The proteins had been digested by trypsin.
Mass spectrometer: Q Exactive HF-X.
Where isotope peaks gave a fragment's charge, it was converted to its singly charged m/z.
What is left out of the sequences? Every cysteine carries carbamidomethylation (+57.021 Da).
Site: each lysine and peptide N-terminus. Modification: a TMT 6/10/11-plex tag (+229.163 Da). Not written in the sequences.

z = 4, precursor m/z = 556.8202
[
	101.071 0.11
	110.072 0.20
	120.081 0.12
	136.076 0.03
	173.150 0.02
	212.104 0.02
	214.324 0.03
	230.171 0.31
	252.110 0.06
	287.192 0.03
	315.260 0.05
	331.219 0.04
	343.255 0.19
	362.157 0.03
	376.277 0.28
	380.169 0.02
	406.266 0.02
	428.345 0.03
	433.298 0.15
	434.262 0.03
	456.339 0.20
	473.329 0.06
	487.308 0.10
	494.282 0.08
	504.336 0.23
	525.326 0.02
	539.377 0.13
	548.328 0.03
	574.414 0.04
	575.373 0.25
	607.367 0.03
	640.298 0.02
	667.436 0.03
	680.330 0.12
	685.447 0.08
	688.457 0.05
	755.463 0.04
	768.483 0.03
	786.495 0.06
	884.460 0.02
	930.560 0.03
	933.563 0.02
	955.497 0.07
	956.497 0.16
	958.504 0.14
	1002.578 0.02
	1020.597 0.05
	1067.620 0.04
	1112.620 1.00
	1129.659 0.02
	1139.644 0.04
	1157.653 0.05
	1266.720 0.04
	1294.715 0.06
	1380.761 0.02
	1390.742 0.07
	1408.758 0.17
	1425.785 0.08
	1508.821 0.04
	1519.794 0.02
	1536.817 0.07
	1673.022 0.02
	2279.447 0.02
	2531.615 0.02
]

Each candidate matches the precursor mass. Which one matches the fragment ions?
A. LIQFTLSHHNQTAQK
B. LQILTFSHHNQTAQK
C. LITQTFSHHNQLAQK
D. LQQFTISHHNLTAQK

C, i.e. LITQTFSHHNQLAQK.

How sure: high
Peak annotations:
ion	m/z
Imm-Q	101.071
Imm-H	110.072
Imm-F	120.081
whole tag	230.171
int HN	252.110
a1	315.260
b1	343.255
int SHH	362.157
y1	376.277
int HNQ	380.169
a2	428.345
b2	456.339
y2-17	487.308
y2	504.336
b3-18	539.377
y3	575.373
b4-18	667.436
b4	685.447
y4	688.457
b5-18	768.483
b5	786.495
y6	930.560
b6	933.563
b7-18	1002.578
b7	1020.597
y7	1067.620
a8	1129.659
b8-18	1139.644
b8	1157.653
a9	1266.720
b9	1294.715
a10	1380.761
b10-18	1390.742
b10	1408.758
a11	1508.821
b11-17	1519.794
b11	1536.817